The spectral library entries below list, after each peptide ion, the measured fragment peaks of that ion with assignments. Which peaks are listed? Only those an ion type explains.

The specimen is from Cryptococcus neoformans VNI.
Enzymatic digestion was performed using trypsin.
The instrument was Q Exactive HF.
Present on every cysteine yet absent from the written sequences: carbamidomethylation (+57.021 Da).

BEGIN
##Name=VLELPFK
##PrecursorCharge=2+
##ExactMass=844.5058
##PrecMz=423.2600
质荷比,相对强度,归属
70.066,31,imm(P)
72.081,999,imm(V)
84.081,14,imm(K-NH3)
86.097,410,imm(L/I)
120.081,15,imm(F)
129.102,29,y1-H2O
130.086,15,y1-NH3
147.113,58,y1
185.165,825,a2
213.159,281,b2
215.139,19,int LE-CO
217.133,34,int PF-CO
243.133,53,int LE
245.128,48,int PF
294.181,28,y2
342.202,29,b3
356.217,10,int LEL
373.222,36,y3-H2O
391.233,453,y3
504.317,137,y4
615.349,77,y5-H2O
633.359,398,y5
746.443,173,y6
END
Probability correct: 99%